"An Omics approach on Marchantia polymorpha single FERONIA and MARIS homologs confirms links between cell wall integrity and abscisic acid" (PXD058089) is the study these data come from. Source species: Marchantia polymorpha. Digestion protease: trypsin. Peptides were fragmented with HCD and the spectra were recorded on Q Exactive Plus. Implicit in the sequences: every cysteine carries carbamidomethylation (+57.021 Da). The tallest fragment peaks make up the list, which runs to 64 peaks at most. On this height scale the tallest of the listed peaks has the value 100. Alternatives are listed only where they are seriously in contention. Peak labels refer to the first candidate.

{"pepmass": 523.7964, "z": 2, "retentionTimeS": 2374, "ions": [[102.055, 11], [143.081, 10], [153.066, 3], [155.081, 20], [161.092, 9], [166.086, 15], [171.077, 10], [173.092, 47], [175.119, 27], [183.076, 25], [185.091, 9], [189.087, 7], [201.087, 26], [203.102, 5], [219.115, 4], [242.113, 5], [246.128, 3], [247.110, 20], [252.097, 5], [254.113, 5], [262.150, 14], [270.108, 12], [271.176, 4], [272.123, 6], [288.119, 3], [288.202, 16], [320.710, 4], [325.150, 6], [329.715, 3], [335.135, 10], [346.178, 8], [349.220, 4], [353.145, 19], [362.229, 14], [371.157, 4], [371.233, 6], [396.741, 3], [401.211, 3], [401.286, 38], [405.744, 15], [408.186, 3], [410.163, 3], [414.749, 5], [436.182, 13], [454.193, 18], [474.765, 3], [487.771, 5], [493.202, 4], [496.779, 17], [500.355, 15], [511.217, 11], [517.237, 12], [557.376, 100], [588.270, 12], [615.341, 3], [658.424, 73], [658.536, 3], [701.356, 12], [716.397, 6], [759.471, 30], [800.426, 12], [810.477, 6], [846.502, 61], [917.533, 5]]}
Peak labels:
557.376: y5
658.424: y6
846.502: y8
173.092: a2
401.286: y3
759.471: y7
175.119: y1
201.087: b2
183.076: b2-H2O
288.202: y2
500.355: y4
270.108: b3-H2O
102.055: a1
171.077: ST-H2O internal
161.092: ST-CO internal
185.091: TT-H2O internal
189.087: ST internal
371.233: y7-H2O++
414.749: y8-H2O++
917.533: y9
203.102: TT internal
271.176: y2-NH3
320.710: y6-H2O++
371.157: b4-H2O
288.119: b3
329.715: y6++
Putative IDs:
#1 EASTTGVIIR (0.99)
Chemical formula: C44H79N13O16
Calculated monoisotopic mass: 1045.5768 Da
Precursor error: +1.4 ppm
Intensity explained: 62%
Backbone bonds with an ion: 9 of 9
Measured neutral mass: 1045.578 Da
Residues whose order the peaks leave open: none